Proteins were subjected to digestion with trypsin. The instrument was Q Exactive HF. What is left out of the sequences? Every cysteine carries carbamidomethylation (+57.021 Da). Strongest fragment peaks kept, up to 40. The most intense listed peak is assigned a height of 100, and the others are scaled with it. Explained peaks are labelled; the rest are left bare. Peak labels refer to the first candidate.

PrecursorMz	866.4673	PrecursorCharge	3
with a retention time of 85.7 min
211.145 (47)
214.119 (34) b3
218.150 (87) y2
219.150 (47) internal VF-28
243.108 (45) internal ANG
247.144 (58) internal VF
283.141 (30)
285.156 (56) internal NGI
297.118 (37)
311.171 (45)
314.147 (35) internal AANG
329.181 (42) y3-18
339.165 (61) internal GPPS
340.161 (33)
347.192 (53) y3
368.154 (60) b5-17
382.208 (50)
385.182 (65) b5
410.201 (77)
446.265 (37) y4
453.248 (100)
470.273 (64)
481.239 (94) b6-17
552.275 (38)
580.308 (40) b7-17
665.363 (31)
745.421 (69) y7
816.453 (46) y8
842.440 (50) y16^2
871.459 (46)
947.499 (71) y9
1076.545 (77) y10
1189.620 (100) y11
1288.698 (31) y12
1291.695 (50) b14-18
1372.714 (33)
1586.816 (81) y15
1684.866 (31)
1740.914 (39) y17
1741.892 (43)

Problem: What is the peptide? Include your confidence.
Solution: AAANGIVFIGPPSNVLEMAGNKVEAK
Estimated confidence: secure, 99%

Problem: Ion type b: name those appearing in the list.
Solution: b3 and b5.

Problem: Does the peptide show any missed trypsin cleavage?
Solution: It contains 1, located after K22.